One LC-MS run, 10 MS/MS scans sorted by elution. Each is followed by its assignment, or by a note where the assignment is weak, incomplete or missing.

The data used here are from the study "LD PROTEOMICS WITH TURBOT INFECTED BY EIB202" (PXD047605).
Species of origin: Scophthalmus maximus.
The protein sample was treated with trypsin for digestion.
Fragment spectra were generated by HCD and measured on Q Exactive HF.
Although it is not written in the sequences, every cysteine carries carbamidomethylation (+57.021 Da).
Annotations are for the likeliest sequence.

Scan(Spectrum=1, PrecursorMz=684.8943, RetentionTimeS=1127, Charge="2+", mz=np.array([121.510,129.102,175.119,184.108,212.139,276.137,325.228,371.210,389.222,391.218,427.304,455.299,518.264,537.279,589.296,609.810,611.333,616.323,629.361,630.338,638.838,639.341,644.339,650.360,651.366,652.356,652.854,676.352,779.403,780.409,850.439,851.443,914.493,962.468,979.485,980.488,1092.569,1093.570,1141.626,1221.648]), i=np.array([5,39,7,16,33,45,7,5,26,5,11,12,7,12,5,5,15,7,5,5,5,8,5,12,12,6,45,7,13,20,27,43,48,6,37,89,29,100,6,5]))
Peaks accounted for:
m/z 129.102: y1-H2O
m/z 427.304: a4
m/z 455.299: b4
m/z 629.361: y6
m/z 914.493: y9
m/z 1092.569: b11-NH3
m/z 1141.626: y11
Ranked matches:
1. KVNIPSTPSNALK [good, 90%]
Mods: none; Chemical formula: C60H105N17O19; Explained intensity: 19%
Likely also present: M(+15.99)KLEAEIAQYR [z=2] - y1 175.119, b2 276.137, b3 389.222, b4 518.264, y4 537.279, y5 650.360, y6 779.403, y7 850.439, y8 979.485

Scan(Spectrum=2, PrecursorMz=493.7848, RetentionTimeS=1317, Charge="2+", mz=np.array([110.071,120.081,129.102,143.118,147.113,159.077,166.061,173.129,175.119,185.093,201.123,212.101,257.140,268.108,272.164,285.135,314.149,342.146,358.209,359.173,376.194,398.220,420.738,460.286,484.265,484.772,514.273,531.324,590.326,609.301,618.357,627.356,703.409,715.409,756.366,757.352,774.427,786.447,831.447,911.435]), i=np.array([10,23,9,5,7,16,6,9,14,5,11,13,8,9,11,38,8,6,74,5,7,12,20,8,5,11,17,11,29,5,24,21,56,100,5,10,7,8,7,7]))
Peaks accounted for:
m/z 159.077: b2
m/z 175.119: y1
m/z 185.093: PS internal
m/z 272.164: b3
m/z 358.209: y7 2+
m/z 460.286: y4
m/z 531.324: y5
m/z 618.357: y6
m/z 715.409: y7
Ranked matches:
1. TGLPSATLAR [firm, 99%]
Mods: none; Chemical formula: C42H75N13O14; Explained intensity: 40%
Likely also present: FHLTIGGSR [z=2] - b2 285.135, y4 376.194, b3 398.220, y6 590.326, y7 703.409

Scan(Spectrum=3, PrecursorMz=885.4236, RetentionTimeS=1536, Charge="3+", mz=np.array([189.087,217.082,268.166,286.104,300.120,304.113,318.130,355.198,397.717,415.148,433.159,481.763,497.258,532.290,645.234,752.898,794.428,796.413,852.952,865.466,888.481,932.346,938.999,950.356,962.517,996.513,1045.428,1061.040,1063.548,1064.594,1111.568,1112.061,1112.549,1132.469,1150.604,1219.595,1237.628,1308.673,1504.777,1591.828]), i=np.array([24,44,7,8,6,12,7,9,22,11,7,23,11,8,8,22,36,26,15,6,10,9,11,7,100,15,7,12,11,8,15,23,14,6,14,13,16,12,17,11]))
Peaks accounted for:
m/z 189.087: a2
m/z 217.082: b2
m/z 268.166: PVA internal
m/z 286.104: b3-H2O
m/z 300.120: SET-H2O internal
m/z 304.113: b3
m/z 318.130: SET internal
m/z 355.198: SPVA internal
m/z 397.717: y7 2+
m/z 415.148: b4-H2O
m/z 433.159: b4
m/z 481.763: y9 2+
m/z 497.258: y4
m/z 532.290: y10 2+
m/z 645.234: b6-H2O
m/z 752.898: y15 2+
m/z 794.428: y7
m/z 796.413: y16 2+
m/z 852.952: y17 2+
m/z 865.466: y8
m/z 888.481: y18 2+
m/z 932.346: b9-H2O
m/z 938.999: y19 2+
m/z 950.356: b9
m/z 962.517: y9
m/z 996.513: y20 2+
m/z 1045.428: b10-H2O
m/z 1061.040: y21 2+
m/z 1063.548: y10
m/z 1111.568: y22 2+
m/z 1112.061: y22 2+ 13C
m/z 1132.469: b11-H2O
m/z 1150.604: y11
m/z 1219.595: y24 2+
m/z 1237.628: y12
m/z 1308.673: y13
m/z 1504.777: y15
m/z 1591.828: y16
Ranked matches:
1. SESETEDTAISPVASSTPAPTVGQHR [firm, 99%]
Mods: none; Chemical formula: C109H176N32O45; Explained intensity: 97%

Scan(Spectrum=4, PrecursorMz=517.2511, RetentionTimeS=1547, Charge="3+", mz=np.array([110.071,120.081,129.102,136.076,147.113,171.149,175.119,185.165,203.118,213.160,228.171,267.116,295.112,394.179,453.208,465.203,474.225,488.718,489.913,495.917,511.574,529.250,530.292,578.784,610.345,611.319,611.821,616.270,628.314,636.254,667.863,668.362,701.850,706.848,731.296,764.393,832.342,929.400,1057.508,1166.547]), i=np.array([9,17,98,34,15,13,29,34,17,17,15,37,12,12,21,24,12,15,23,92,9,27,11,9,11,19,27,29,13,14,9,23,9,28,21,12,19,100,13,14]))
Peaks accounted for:
m/z 120.081: imm F
m/z 136.076: imm Y
m/z 175.119: y1
m/z 228.171: VK internal
m/z 267.116: a2
m/z 295.112: b2
m/z 394.179: b3
m/z 453.208: y3
m/z 465.203: y7 2+
m/z 495.917: p-CH4SO 3+
m/z 511.574: p-NH3 3+
m/z 529.250: y8 2+
m/z 578.784: y9 2+
m/z 616.270: y4
m/z 628.314: y10 2+
m/z 701.850: y11 2+
m/z 731.296: y5
m/z 832.342: y6
m/z 929.400: y7
m/z 1057.508: y8
Ranked matches:
1. M(+15.99)FVVKPTDYYDR [firm, 99%]
Mods: oxidation on M1; Chemical formula: C71H104N16O21S; Explained intensity: 56%

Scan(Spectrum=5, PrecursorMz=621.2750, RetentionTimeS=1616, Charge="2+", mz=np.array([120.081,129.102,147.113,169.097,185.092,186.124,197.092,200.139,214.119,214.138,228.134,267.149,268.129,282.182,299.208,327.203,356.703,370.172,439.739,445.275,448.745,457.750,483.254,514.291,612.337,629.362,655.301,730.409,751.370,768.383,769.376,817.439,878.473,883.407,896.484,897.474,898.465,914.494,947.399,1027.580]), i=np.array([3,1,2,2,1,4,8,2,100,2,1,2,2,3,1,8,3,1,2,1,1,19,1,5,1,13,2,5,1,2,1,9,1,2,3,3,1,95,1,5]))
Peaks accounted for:
m/z 120.081: imm F
m/z 267.149: a2
m/z 883.407: y7-CH4SO
m/z 947.399: y7
Ranked matches:
1. FFNYYANM(+15.99)R [tentative, 60%]
2. something unlisted [tentative, 40%]
Likely also present: VNIPSTPSNALK [z=2] - y1 147.113, b2 214.119, b3 327.203, y4 445.275, b6 612.337, y6 629.362, y7 730.409, y8 817.439, y9 914.494, y10 1027.580

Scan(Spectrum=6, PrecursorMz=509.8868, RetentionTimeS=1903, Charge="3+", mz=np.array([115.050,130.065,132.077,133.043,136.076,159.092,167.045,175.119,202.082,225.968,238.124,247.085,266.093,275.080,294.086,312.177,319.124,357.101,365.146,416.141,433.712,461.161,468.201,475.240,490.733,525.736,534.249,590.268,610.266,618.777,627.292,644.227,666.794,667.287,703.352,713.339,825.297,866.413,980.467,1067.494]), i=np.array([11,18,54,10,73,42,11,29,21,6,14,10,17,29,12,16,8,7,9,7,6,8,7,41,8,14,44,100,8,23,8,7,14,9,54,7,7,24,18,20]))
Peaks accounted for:
m/z 133.043: imm C(cam)
m/z 136.076: imm Y
m/z 159.092: imm W
m/z 175.119: y1
m/z 202.082: SN internal
m/z 238.124: y3 2+
m/z 247.085: a2
m/z 275.080: b2
m/z 312.177: y2
m/z 365.146: SNY internal
m/z 433.712: y6 2+
m/z 461.161: b3
m/z 475.240: y3
m/z 490.733: y7 2+
m/z 525.736: y8-NH3 2+
m/z 534.249: y8 2+
m/z 590.268: y4
m/z 618.777: y9-NH3 2+
m/z 627.292: y9 2+
m/z 644.227: b5-H2O
m/z 703.352: y5
m/z 825.297: b6
m/z 866.413: y6
m/z 980.467: y7
m/z 1067.494: y8
Ranked matches:
1. NCWSNYLDYHR [firm, 99%]
Mods: only the fixed ones; Chemical formula: C67H90N20O20S; Explained intensity: 77%; Species: Scophthalmus maximus

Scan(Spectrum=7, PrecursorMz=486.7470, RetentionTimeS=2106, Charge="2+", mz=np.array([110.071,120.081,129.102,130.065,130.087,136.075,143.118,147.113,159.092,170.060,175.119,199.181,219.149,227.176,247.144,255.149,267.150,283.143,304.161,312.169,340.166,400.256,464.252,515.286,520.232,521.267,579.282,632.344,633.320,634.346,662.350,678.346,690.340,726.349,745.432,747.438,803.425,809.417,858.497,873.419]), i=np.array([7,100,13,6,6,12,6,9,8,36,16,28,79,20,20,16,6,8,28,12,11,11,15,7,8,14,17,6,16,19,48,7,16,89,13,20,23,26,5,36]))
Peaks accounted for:
m/z 120.081: imm F
m/z 129.102: y1-H2O
m/z 130.087: y1-NH3
m/z 147.113: y1
m/z 219.149: a2
m/z 247.144: b2
m/z 400.256: y4-CH4SO
m/z 464.252: y4
m/z 515.286: y5-CH4SO
m/z 579.282: y5
m/z 662.350: y6-CH4SO
m/z 726.349: y6
m/z 809.417: y7-CH4SO
m/z 873.419: y7
Ranked matches:
1. VFFDM(+15.99)GIK [firm, 99%]
Mods: oxidation on M5; Chemical formula: C46H69N9O12S; Explained intensity: 57%

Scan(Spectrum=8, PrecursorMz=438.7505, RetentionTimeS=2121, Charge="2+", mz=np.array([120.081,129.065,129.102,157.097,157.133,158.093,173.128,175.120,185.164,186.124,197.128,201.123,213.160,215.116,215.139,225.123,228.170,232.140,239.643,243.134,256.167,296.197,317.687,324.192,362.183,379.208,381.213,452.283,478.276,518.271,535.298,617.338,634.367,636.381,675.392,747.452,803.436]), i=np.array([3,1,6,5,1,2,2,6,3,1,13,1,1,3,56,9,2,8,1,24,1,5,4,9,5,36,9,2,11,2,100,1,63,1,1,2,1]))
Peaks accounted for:
m/z 120.081: imm F
m/z 129.102: VG-CO internal
m/z 157.097: VG internal
m/z 158.093: y1-NH3
m/z 175.120: y1
m/z 185.164: LV-CO internal
m/z 213.160: LV internal
m/z 215.116: y2-NH3
m/z 215.139: a2
m/z 225.123: b2-H2O
m/z 232.140: y2
m/z 239.643: y4 2+
m/z 243.134: b2
m/z 256.167: VGV internal
m/z 317.687: y6 2+
m/z 324.192: b3-H2O
m/z 362.183: y3-NH3
m/z 379.208: y3
m/z 381.213: b4-H2O
m/z 478.276: y4
m/z 518.271: y5-NH3
m/z 535.298: y5
m/z 617.338: y6-NH3
m/z 634.367: y6
m/z 747.452: y7
Ranked matches:
1. ELVGVFGR [firm, 99%]
Mods: none; Chemical formula: C40H65N11O11; Explained intensity: 92%

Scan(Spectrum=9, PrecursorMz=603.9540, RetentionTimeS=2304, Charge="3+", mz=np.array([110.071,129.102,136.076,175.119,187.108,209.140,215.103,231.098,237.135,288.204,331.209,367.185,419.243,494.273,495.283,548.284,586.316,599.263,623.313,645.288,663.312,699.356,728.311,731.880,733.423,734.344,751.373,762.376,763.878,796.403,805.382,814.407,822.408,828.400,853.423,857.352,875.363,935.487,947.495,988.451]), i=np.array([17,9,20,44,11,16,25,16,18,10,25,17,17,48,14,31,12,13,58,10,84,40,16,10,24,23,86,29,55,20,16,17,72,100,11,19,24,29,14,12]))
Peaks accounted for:
m/z 136.076: imm Y
m/z 175.119: y1
m/z 187.108: a2
m/z 215.103: b2
m/z 231.098: TE internal
m/z 331.209: y3
m/z 367.185: y6-H2O 2+
m/z 494.273: y4
m/z 623.313: y5
m/z 728.311: b7-H2O
m/z 734.344: y6-NH3
m/z 751.373: y6
m/z 805.382: y7-NH3
m/z 822.408: y7
m/z 857.352: b8-H2O
m/z 875.363: b8
m/z 935.487: y8
m/z 988.451: b9
Ranked matches:
1. VDATEETELAQEYGVR [firm, 99%]
Mods: none; Chemical formula: C76H120N20O31; Explained intensity: 50%

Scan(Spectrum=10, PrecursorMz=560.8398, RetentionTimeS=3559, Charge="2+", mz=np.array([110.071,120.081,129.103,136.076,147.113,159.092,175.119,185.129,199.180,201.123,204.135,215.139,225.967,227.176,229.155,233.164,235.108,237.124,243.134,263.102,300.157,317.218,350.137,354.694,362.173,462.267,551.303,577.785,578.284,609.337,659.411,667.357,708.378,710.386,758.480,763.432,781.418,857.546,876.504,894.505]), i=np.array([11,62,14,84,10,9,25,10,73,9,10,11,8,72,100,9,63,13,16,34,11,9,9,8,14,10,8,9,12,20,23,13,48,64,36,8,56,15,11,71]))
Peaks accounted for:
m/z 120.081: imm F
m/z 175.119: y1
m/z 185.129: LA internal
m/z 199.180: a2
m/z 201.123: SL internal
m/z 227.176: b2
m/z 235.108: FS internal
m/z 462.267: y4
m/z 609.337: y5
m/z 659.411: b6
m/z 710.386: y6
m/z 781.418: y7
m/z 894.505: y8
Ranked matches:
1. LLLATFSSLR [firm, 99%]
Mods: none; Chemical formula: C52H89N13O14; Explained intensity: 51%